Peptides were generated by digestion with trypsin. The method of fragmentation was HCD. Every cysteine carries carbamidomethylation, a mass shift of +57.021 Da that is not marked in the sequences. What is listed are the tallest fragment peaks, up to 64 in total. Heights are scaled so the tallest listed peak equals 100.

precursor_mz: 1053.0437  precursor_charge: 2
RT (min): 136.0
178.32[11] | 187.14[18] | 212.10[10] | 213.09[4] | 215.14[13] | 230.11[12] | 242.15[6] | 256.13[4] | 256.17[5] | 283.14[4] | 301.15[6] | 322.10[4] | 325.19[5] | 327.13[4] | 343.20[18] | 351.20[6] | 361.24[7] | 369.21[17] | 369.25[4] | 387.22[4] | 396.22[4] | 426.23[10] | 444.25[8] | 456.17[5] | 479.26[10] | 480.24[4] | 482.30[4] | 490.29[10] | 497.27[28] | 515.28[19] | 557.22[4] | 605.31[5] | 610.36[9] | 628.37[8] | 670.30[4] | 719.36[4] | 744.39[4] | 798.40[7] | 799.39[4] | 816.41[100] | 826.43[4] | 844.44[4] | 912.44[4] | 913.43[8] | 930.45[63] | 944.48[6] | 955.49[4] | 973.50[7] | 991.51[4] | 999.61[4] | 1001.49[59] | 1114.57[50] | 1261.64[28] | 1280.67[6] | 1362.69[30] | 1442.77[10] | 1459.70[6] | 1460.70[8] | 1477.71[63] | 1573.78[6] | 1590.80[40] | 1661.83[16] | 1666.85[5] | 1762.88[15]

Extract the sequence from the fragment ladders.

With a charge of 2+, the precursor at m/z 1053.0437 amounts to 2104.073 Da as a neutral molecule.

Reading the y ions from the C-terminus, with water plus a proton (19.018) as the start:
y(n) 361.24: +342.22 = unidentified residues
y(n) 490.29: +129.05 = E
y(n) 605.31: +115.02 = D
y(n) 719.36: +114.05 = N
y(n) 816.41: +97.05 = P
y(n) 930.45: +114.04 = N
y(n) 1001.49: +71.04 = A
y(n) 1114.57: +113.08 = L/I
y(n) 1261.64: +147.07 = F
y(n) 1362.69: +101.05 = T
y(n) 1477.71: +115.02 = D
y(n) 1590.80: +113.09 = L/I
y(n) 1661.83: +71.03 = A
y(n) 1762.88: +101.05 = T
Step from the last y ion to MH+: 342.20 = perhaps R + W (order unknown)

b ions: N-terminus first, starting mass one proton (1.007):
b2 215.14: +214.13 = perhaps L/I + T (order unknown)
b3 343.20: +128.06 = Q
b4 444.25: +101.05 = T
b5 515.28: +71.03 = A
b6 628.37: +113.09 = L/I
b8 844.44: +216.07 = perhaps D + T, or E + S (order unknown)
b9 991.51: +147.07 = F

So far the sequence reads [214.13]QTALDTFLANPNDE[342.22], with masses in place of the unread parts. L = Leu or Ile.

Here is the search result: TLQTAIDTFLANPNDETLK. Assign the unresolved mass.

Gap 214.13 -> TL (214.132)
Gap 342.22 -> TLK (342.227)
Total: 2104.069 Da calculated, 2104.073 Da from the precursor.

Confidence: firm
Fragment ions:
mz,ion
187.14,a(2)
212.10,int NP
215.14,b(2)
230.11,int QT
242.15,int LQ
283.14,int ANP
301.15,int QTA
325.19,b(3)-H2O
327.13,int PND
343.20,b(3)
361.24,y(3)
396.22,int LANP
426.23,b(4)-H2O
444.25,b(4)
456.17,int PNDE
490.29,y(4)
497.27,b(5)-H2O
515.28,b(5)
557.22,int PNDET
605.31,y(5)
610.36,b(6)-H2O
628.37,b(6)
670.30,int PNDETL
719.36,y(6)
798.40,y(7)-H2O
799.39,y(7)-NH3
816.41,y(7)
826.43,b(8)-H2O
844.44,b(8)
912.44,y(8)-H2O
913.43,y(8)-NH3
930.45,y(8)
973.50,b(9)-H2O
991.51,b(9)
1001.49,y(9)
1114.57,y(10)
1261.64,y(11)
1362.69,y(12)
1459.70,y(13)-H2O
1460.70,y(13)-NH3
1477.71,y(13)
1573.78,y(14)-NH3
1590.80,y(14)
1661.83,y(15)
1762.88,y(16)